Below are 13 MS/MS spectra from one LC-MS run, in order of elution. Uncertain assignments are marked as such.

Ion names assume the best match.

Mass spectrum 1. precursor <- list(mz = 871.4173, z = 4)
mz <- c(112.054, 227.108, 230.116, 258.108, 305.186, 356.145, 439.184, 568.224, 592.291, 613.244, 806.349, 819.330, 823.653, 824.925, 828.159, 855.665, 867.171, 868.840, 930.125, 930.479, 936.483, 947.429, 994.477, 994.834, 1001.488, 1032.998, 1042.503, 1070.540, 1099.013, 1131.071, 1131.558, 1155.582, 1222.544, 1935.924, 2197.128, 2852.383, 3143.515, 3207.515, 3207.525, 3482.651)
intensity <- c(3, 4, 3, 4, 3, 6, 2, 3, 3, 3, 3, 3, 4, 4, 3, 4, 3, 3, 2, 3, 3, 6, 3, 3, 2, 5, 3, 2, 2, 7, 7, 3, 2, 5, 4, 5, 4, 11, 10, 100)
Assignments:
305.186 y3+
824.925 y16++
1935.924 y19+
1032.998 y20++
1131.071 y22++
2852.383 y27+
994.477 y28+++
3207.525 y30+
1222.544 b11+
3143.515 y30-CH4SO+
258.108 b3-H2O+
613.244 b6-H2O+
867.171 precursor-NH3++++
3482.651 precursor+
356.145 int(PEE)
568.224 int(PEEPD)
Peptide: SSTPEEPDHNKPVEGTETATRPATNAELM(ox)ASAK (85%)
Molecular formula: C143H232N42O57S | Matched intensity: 66% | Precursor neutral mass: 3481.640 Da | Peptide ends: one end was not made by the enzyme | Residues the ladder does not order: S1-T3, P4-E5, P7-K11, P12-V13, G15-E17, T18-A30, S31-K33

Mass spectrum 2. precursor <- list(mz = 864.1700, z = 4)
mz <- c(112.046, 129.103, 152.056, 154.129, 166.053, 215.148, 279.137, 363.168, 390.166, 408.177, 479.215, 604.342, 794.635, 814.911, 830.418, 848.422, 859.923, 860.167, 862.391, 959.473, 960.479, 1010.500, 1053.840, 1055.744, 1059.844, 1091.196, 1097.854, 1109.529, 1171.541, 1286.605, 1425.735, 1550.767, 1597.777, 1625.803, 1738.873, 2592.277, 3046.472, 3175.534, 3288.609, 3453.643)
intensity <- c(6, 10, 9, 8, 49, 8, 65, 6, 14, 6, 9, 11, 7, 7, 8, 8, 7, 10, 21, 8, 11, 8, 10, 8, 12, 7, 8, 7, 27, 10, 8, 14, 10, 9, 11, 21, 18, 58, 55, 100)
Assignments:
166.053 y1+
279.137 y2+
408.177 y3+
479.215 y4+
862.391 y8+
604.342 b6+
830.418 b8+
959.473 b9+
1171.541 b11+
1550.767 b14+
2592.277 b24+
3046.472 b29+
3175.534 b30+
3288.609 b31+
390.166 y3-H2O+
859.923 precursor-NH3++++
3453.643 precursor+
860.167 precursor-NH3++++ M+1
Peptide: KLSSSTPEEPDHNKPVEGTETATRPATNAELM(ox) (90%)
Molecular formula: C143H233N41O56S | Matched intensity: 73% | Precursor neutral mass: 3452.651 Da | Peptide ends: one end was not made by the enzyme | Residues the ladder does not order: K1-T6, P7-E8, P10-D11, H12-K14, P15-R24, P25-N28

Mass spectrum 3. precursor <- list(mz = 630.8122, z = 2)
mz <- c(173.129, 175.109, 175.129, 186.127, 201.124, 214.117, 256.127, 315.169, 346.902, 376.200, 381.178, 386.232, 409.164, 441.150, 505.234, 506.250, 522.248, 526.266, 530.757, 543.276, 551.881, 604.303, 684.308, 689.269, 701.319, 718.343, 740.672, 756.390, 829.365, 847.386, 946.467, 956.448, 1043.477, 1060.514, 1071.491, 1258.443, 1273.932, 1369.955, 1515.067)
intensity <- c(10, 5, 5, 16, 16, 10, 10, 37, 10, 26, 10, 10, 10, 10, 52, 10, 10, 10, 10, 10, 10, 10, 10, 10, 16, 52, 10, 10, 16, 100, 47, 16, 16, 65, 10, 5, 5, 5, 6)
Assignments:
376.200 y3+
505.234 y4+
604.303 y5+
718.343 y6+
847.386 y7+
946.467 y8+
1060.514 y9+
530.757 y9++
201.124 b2+
315.169 b3+
543.276 b5+
756.390 b7+
701.319 y6-NH3+
829.365 y7-H2O+
1043.477 y9-NH3+
522.248 y9-NH3++
173.129 a2+
Peptide: SINVENVESNR (99%)
Molecular formula: C50H85N17O21 | Matched intensity: 71% | Precursor neutral mass: 1259.610 Da | Peptide ends: one end was not made by the enzyme | Residues the ladder does not order: S1-I2, S9-R11

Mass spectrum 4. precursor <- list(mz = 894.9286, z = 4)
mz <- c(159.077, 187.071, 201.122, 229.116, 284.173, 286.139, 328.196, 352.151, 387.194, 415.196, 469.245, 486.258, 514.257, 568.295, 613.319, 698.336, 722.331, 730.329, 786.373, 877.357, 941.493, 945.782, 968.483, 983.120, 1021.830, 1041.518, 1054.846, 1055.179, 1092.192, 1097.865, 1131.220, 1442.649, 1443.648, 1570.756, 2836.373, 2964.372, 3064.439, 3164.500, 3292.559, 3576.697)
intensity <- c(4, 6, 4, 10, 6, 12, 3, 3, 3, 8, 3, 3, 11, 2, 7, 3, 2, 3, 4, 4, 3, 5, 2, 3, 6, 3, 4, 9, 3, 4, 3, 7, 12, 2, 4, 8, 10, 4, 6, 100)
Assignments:
284.173 y2+
941.493 y8+
1442.649 y12+
1570.756 y13+
187.071 b2+
286.139 b3+
514.257 b5+
613.319 b6+
3292.559 b29+
159.077 a2+
486.258 a5+
1443.648 y12+ M+1
Peptide: GEVEVVESEGEDHVFHLLKPEC(cam)DNAIEVMHK at M+1 (85%); or GEVEVVESEGEDHVFHLLKPEC(cam)DN(deam)AIEVMHK (5%)
The extra dalton could be deamidation or an isotope peak.
Molecular formula: C154H239N41O53S2 | Matched intensity: 27% | Precursor neutral mass: 3575.685 Da (M+1 peak) | Residues the ladder does not order: G1-E2, E4-V5, E7-L18, P20-D23, N24-M29, H30-K31

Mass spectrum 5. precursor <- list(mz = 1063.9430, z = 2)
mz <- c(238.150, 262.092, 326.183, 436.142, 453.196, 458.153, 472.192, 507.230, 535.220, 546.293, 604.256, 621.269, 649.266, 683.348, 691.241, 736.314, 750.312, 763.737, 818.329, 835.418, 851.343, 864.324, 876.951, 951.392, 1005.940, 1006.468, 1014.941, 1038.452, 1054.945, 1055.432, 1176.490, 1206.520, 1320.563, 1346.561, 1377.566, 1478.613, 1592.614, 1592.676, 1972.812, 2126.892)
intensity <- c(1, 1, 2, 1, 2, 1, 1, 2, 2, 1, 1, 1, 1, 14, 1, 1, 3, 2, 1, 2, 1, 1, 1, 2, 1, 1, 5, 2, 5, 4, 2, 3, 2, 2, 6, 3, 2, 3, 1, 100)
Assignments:
326.183 y3+
683.348 y6+
951.392 y8+
1206.520 y11+
1320.563 y13+
1377.566 y14+
1478.613 y15+
1592.676 y16+
436.142 b4+
535.220 b5+
649.266 b6+
750.312 b7+
1176.490 b13+
1346.561 b15-H3PO4+
621.269 a6+
1014.941 precursor-H3PO4++
1054.945 precursor-H2O++
1055.432 precursor-NH3++
2126.892 precursor+
Peptide: SSM(ox)NVNTGGGPASTS(ph)PPYGIH (80%); or SSM(ox)NVNTGGGPAST(ph)SPPYGIH (5%)
Same sequence; the site is what is uncertain.
Precursor neutral mass: 2125.871 Da

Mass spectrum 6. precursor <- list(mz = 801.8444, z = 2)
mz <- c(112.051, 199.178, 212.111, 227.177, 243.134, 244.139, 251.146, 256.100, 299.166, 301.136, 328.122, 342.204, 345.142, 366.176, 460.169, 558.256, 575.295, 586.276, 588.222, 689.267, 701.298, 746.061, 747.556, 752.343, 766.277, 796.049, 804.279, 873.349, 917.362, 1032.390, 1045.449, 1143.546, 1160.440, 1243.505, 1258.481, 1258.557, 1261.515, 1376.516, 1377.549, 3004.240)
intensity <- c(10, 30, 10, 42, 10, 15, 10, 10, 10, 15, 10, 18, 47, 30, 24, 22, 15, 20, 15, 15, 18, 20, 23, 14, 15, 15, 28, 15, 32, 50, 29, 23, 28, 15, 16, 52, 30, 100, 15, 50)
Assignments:
345.142 y3+
460.169 y4+
1160.440 y10+
1261.515 y11+
1376.516 y12+
227.177 b2+
342.204 b3+
1143.546 b10+
1258.557 b11+
1243.505 y11-H2O+
199.178 a2+
Peptide: LIDTDGDYHIDPND (80%)
Precursor neutral mass: 1601.674 Da

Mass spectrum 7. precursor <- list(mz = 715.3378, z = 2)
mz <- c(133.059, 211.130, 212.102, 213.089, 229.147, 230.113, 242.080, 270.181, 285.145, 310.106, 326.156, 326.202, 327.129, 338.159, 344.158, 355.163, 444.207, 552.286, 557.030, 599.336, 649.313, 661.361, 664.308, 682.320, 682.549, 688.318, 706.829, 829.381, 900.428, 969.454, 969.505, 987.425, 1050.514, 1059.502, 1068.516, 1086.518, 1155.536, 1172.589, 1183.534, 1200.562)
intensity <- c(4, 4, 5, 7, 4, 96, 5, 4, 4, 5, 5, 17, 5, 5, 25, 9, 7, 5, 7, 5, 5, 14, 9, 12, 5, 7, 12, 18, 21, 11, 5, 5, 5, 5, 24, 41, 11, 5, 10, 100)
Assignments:
133.059 y1+
230.113 y2+
344.158 y3+
444.207 b5+
682.320 b7+
829.381 b8+
900.428 b9+
1086.518 b11+
1200.562 b12+
649.313 b13++
212.102 y2-H2O+
213.089 y2-NH3+
327.129 y3-NH3+
242.080 b3-H2O+
355.163 b4-H2O+
664.308 b7-H2O+
969.454 b10-H2O+
1068.516 b11-H2O+
1183.534 b12-NH3+
706.829 precursor-NH3++
Peptide: DGSLATHFASVNPN (99%)
Molecular formula: C61H92N18O22 | Matched intensity: 77% | Precursor neutral mass: 1428.661 Da | Peptide ends: one end was not made by the enzyme | Residues the ladder does not order: D1-A5, T6-H7, S10-V11

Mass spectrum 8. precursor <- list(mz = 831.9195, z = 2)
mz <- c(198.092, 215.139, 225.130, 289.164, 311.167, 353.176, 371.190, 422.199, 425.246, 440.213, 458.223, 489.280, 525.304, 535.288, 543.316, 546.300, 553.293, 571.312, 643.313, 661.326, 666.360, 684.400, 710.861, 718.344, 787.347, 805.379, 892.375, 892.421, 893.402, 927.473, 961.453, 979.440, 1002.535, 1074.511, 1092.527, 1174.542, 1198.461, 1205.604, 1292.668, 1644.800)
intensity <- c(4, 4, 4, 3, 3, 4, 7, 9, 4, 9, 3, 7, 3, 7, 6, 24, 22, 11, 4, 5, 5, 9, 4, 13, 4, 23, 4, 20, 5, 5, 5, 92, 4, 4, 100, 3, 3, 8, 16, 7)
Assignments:
289.164 y2+
489.280 y4+
546.300 y5+
661.326 y6+
718.344 y7+
805.379 y8+
892.421 y9+
979.440 y10+
1092.527 y11+
1205.604 y12+
1292.668 y13+
710.861 y14++
371.190 b3+
458.223 b4+
571.312 b5+
684.400 b6+
1174.542 b12+
643.313 y6-H2O+
1074.511 y11-H2O+
353.176 b3-H2O+
440.213 b4-H2O+
553.293 b5-H2O+
927.473 b9-H2O+
215.139 a2+
543.316 a5+
Peptide: ELQSIISSSGN(deam)GSLNR (99%)
Molecular formula: C67H115N21O28 | Matched intensity: 85% | Precursor neutral mass: 1661.824 Da | Residues the ladder does not order: E1-L2, S13-L14, N15-R16

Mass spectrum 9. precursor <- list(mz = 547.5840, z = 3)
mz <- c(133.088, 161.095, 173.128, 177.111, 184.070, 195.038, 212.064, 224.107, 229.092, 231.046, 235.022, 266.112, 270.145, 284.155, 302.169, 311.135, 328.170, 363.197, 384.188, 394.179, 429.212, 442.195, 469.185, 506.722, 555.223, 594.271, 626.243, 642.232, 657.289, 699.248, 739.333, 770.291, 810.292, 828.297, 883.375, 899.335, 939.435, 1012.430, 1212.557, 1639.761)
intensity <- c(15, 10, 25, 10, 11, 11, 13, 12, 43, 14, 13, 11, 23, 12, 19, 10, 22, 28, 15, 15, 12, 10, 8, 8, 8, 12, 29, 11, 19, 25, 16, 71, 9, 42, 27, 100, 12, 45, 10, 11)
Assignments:
363.197 y3+
828.297 y5+
899.335 y6+
1012.430 y7+
506.722 y7++
1212.557 y9+
657.289 y10++
229.092 b2+
429.212 b4+
810.292 y5-H2O+
212.064 b2-NH3+
311.135 b3-NH3+
302.169 int(TSI)
Peptide: NNVTSIIAGC(gsh)TSR (85%)
Molecular formula: C63H109N21O26S2 | Matched intensity: 44% | Precursor neutral mass: 1639.730 Da | Residues the ladder does not order: S5-I6, G9-C10, T11-R13

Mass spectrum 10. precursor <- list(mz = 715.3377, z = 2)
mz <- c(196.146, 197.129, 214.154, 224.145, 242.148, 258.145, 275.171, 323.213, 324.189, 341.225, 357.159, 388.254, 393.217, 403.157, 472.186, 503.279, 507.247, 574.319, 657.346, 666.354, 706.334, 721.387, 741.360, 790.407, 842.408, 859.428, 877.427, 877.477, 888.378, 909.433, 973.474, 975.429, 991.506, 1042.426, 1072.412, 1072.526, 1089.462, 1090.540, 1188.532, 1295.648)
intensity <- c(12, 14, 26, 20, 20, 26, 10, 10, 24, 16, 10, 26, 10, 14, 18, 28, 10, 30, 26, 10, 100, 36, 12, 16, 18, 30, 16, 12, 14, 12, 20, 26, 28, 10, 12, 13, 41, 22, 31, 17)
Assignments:
275.171 y2+
388.254 y3+
503.279 y4+
574.319 y5+
721.387 y6+
888.378 y7+
975.429 y8+
1089.462 y9+
1188.532 y10+
242.148 b2+
341.225 b3+
1042.426 b9+
258.145 y2-NH3+
790.407 y7-H3PO4+
877.427 y8-H3PO4+
1090.540 y10-H3PO4+
323.213 b3-H2O+
324.189 b3-NH3+
214.154 a2+
666.354 precursor-H3PO4++
706.334 precursor-H2O++
Peptide: QLVNSS(ph)FADLQK (98%)
Molecular formula: C59H97N16O23P | Matched intensity: 64% | Precursor neutral mass: 1428.661 Da | Residues the ladder does not order: Q1-L2, Q11-K12

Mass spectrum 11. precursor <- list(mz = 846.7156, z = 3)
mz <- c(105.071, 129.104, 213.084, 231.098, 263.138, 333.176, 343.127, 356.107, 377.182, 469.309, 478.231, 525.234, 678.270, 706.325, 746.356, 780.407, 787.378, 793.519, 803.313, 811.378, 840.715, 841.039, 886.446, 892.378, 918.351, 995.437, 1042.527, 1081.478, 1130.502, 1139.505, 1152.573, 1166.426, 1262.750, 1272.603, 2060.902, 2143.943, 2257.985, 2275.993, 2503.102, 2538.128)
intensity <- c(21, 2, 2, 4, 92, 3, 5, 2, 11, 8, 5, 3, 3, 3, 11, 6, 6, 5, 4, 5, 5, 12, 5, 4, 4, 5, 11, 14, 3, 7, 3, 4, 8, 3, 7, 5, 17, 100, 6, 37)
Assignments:
263.138 y2+
377.182 y3+
478.231 y4+
787.378 y7+
886.446 y8+
1042.527 y10+
995.437 b18++
2060.902 b19+
1081.478 b20++
2275.993 b21+
1152.573 y11-H2O+
356.107 b3-H2O+
803.313 b7-H2O+
918.351 b8-H2O+
2143.943 b20-H2O+
2257.985 b21-H2O+
231.098 a2+
840.715 precursor-H2O+++
841.039 precursor-NH3+++
2538.128 precursor+
Peptide: EEDDGKFDETTTQGVVHTATNPF (90%)
Molecular formula: C108H160N28O43 | Matched intensity: 76% | Precursor neutral mass: 2537.125 Da | Peptide ends: one end was not made by the enzyme | Residues the ladder does not order: E1-Q13, G14-V15, H17-T18, P22-F23

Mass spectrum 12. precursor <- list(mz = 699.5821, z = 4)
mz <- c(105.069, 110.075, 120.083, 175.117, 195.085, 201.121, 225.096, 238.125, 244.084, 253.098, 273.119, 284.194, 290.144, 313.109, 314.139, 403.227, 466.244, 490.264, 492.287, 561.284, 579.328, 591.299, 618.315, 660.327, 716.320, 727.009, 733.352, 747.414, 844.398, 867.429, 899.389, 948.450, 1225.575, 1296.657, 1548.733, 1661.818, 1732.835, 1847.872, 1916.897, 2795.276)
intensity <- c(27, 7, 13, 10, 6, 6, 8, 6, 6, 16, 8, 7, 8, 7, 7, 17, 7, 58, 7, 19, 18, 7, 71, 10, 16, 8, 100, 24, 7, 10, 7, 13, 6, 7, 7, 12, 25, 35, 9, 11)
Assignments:
175.117 y1+
290.144 y2+
403.227 y3+
490.264 y4+
618.315 y6+
733.352 y7+
948.450 y9+
284.194 b3+
492.287 b5+
579.328 b6+
747.414 b8+
1296.657 b12+
1548.733 b14+
1661.818 b15+
1732.835 b16+
1847.872 b17+
273.119 y2-NH3+
716.320 y7-NH3+
466.244 b9-H2O++
1916.897 b18-H2O+
225.096 int(HS)
120.083 imm. F
Peptide: IGIAHSPAW(ox)FEAHDLADSQDGASIDR (60%); or IGIAHSPAWFEAH(ox)DLADSQDGASIDR (5%)
Same sequence; the site is what is uncertain.
Precursor neutral mass: 2794.299 Da

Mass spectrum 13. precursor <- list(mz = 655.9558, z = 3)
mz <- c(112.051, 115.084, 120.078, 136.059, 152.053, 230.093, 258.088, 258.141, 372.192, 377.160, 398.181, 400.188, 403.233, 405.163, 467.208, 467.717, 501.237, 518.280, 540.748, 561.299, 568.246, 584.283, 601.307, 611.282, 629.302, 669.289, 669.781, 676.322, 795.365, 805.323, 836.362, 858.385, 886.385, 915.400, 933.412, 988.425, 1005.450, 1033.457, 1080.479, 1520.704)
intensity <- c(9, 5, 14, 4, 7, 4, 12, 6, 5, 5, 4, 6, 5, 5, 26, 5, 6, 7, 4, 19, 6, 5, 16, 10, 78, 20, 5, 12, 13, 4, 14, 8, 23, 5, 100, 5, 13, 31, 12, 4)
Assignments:
403.233 y4+
561.299 y6+
676.322 y7+
836.362 y8+
933.412 y9+
467.208 y9++
1080.479 y10+
540.748 y10++
669.289 y12++
400.188 b3+
501.237 b4+
629.302 b5+
886.385 b7+
1033.457 b8+
258.141 y2-NH3+
915.400 y9-H2O+
611.282 b5-H2O+
372.192 a3+
601.307 a5+
858.385 a7+
405.163 int(PC(cam)F)
120.078 imm. F
Peptide: RENTQPC(cam)FPC(cam)N(deam)GTGAQK (99%)
Molecular formula: C79H124N26O29S2 | Matched intensity: 79% | Precursor neutral mass: 1964.846 Da | Residues the ladder does not order: R1-N3, P6-C7, G12-T13, G14-K17

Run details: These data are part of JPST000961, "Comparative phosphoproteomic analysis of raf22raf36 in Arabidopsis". In terms of species, the sample is from Arabidopsis thaliana. Digest: trypsin. The data come from TripleTOF 5600.